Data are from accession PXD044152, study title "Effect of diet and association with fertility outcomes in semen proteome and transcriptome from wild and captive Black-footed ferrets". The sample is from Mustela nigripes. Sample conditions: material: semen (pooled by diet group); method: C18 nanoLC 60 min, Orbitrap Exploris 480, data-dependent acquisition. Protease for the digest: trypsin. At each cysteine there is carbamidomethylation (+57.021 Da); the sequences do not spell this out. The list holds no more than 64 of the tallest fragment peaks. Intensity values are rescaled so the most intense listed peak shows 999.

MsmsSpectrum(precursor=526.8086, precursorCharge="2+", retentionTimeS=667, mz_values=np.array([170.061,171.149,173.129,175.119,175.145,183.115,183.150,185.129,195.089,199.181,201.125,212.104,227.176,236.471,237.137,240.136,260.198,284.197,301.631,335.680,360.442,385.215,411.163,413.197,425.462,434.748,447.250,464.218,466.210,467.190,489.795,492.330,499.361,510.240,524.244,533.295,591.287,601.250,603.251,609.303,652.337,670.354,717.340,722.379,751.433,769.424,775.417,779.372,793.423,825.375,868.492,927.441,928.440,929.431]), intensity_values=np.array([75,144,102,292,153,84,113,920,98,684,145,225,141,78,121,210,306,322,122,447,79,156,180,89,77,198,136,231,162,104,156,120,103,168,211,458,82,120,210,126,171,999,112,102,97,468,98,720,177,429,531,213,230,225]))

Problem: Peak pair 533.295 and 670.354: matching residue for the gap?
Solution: A gap of 137.059 fits histidine (H), residue mass 137.059.

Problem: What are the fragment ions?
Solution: 260.198 (y2+) | 533.295 (y5+) | 670.354 (y6+) | 335.680 (y6++) | 769.424 (y7+) | 385.215 (y7++) | 868.492 (y8+) | 434.748 (y8++) | 185.129 (b2+) | 284.197 (b3+) | 793.423 (b8+) | 652.337 (y6-H2O+) | 775.417 (b8-H2O+) | 195.089 (int. HG) | 237.137 (int. VH) | 411.163 (int. HGSE)

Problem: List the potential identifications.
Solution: AIVVHGSELK, 0.99

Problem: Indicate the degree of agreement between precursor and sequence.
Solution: The calculated m/z is 526.8086, so the error is +0.1 ppm.

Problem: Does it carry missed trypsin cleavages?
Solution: None.

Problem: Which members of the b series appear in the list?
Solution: b2, b3 and b8.

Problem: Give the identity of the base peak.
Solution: The ion y6+ accounts for m/z 670.354: the last 6 residues (HGSELK), charge 1+.